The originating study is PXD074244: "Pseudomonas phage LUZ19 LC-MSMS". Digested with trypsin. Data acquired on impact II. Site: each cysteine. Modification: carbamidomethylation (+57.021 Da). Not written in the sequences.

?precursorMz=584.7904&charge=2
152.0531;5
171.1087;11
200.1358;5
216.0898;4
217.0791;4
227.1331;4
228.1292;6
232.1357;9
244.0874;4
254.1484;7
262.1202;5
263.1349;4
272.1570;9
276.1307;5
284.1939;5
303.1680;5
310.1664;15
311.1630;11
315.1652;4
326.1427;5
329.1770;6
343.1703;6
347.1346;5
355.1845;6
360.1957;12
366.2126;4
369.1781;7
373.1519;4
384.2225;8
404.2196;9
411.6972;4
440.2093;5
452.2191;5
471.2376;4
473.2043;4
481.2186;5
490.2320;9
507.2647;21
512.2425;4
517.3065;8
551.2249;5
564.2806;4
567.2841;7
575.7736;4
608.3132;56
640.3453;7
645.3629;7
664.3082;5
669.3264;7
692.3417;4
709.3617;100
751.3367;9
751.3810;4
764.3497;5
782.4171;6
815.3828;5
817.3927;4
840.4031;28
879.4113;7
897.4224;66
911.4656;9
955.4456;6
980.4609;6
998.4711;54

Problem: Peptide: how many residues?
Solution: 11 amino acid residues.

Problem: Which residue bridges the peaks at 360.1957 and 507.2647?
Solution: A difference of 147.0690 is observed; it matches phenylalanine (F), residue mass 147.0684.

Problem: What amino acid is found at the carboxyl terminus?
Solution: Arginine [R].

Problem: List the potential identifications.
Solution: GITGMTTFQGR (confident, 99%)

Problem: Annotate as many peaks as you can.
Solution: 254.15: b(3)-H2O+, 272.16: b(3)+, 329.18: b(4)+, 343.17: y(3)-NH3+, 355.18: y(6)++, 360.20: y(3)+, 411.70: y(7)-H2O++, 440.21: y(8)-H2O++, 490.23: y(4)-NH3+, 507.26: y(4)+, 608.31: y(5)+, 692.34: y(6)-NH3+, 709.36: y(6)+, 840.40: y(7)+, 879.41: y(8)-H2O+, 897.42: y(8)+, 980.46: y(9)-H2O+, 998.47: y(9)+